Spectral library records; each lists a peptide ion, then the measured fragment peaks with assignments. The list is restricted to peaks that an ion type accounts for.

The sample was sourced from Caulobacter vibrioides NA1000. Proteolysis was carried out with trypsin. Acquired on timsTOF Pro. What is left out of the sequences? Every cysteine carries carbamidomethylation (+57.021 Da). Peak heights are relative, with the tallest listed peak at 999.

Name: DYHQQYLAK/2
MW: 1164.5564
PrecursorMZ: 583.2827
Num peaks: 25
251.1037 28 a2
292.1274 20 int. QY
331.2325 22 y3
398.1457 32 b3-H2O
416.1555 99 b3
420.1866 21 int. QQY
444.2383 271 y7++
494.3018 17 y4
525.7758 55 y8++
544.2134 25 b4
557.2435 27 int. YHQQ
574.7715 33 precursor-NH3++
622.3499 60 y5
655.2476 11 b5-NH3
672.2723 124 b5
733.3907 28 y6-NH3
750.4119 182 y6
807.3424 48 a6
835.3339 180 b6
887.4708 277 y7
948.4208 80 b7
1002.4227 14 b8-NH3
1019.4628 18 b8
1050.5389 88 y8
1165.5615 999 precursor
Match confidence: almost certain

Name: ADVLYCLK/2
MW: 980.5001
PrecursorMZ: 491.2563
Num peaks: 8
286.1415 47 b3
403.1978 47 y3-NH3
437.1819 149 int. LYC
562.2859 49 b5
583.2917 579 y4
696.3730 999 y5
795.4354 641 y6
910.4664 88 y7
Match confidence: almost certain